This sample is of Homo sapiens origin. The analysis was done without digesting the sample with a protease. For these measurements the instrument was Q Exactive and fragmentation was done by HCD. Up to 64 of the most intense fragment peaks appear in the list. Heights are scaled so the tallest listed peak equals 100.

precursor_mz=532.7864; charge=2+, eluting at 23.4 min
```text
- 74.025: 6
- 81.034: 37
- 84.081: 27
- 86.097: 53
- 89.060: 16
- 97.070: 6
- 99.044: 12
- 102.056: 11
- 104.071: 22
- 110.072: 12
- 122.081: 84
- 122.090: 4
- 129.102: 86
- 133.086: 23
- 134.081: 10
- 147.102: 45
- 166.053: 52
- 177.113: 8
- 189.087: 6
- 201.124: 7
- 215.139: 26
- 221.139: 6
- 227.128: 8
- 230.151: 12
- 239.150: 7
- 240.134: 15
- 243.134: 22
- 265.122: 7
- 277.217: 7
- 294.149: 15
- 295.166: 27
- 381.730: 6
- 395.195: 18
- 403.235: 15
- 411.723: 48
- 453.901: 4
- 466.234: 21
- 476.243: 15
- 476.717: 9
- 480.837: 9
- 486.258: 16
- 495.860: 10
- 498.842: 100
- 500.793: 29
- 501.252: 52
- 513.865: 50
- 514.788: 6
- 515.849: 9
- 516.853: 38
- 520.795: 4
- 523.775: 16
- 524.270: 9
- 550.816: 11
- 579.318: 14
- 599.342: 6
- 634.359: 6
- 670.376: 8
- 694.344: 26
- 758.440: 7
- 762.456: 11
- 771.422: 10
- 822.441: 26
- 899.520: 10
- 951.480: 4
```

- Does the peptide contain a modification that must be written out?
  Yes, it has oxidation on M9.

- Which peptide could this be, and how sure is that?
  LEKDIATKM[Oxidation] (high)

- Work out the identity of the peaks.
  y1+ = 166.05, y2+ = 294.15, y3+ = 395.20, y4+ = 466.23, y5+ = 579.32, y6+ = 694.34, y7+ = 822.44, y7++ = 411.72, y8+ = 951.48, y8++ = 476.24, b2+ = 243.13, b4+ = 486.26, b5+ = 599.34, b6+ = 670.38, b7+ = 771.42, b8+ = 899.52, y2-CH4SO+ = 230.15, y7-CH4SO+ = 758.44, a2+ = 215.14, prec-H2O++ = 523.78, prec-NH3++ = 524.27, immonium K-NH3 = 84.08, immonium L/I = 86.10, immonium E = 102.06

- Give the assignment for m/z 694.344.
  m/z 694.344 is labelled y6+, which refers to the last 6 residues (DIATKM), charge 1+.